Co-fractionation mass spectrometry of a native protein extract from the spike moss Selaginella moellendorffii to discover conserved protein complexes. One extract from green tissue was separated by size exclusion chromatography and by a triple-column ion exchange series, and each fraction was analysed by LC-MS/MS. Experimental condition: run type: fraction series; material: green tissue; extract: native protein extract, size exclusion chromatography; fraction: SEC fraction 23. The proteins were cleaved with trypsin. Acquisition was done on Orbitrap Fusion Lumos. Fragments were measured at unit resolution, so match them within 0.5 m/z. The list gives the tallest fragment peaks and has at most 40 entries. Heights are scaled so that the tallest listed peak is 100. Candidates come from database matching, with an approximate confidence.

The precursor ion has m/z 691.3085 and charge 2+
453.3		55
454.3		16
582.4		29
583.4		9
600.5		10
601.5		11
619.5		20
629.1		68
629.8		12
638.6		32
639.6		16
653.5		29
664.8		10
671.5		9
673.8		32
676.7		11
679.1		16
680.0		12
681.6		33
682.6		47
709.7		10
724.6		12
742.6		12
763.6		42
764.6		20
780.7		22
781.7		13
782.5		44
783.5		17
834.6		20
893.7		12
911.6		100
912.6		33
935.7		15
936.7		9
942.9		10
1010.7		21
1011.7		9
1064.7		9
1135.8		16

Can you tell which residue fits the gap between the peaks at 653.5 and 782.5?
Subtraction gives 129.0, which matches the residue mass of glutamate (E) (129.0).

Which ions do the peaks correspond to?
{"y3": 453.3, "y4": 582.4, "b6": 600.5, "y5": 653.5, "parent-H2O++": 682.6, "y6": 782.5, "y7": 911.6, "y7 13C": 912.6, "y8": 1010.7, "y8 13C": 1011.7}

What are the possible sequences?
1. EAGNVEEAEMFR (very high)

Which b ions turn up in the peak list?
b6.

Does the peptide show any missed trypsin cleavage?
None were missed.

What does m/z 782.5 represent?
At m/z 782.5 the ion is y6, which denotes the last 6 residues (EAEMFR), charge 1+.

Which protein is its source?
phosphoribosylformylglycinamidine cyclo-ligase (SELMODRAFT_92321, D8RFS4), residues 336 to 347 (other genes whose proteins hold it: 1).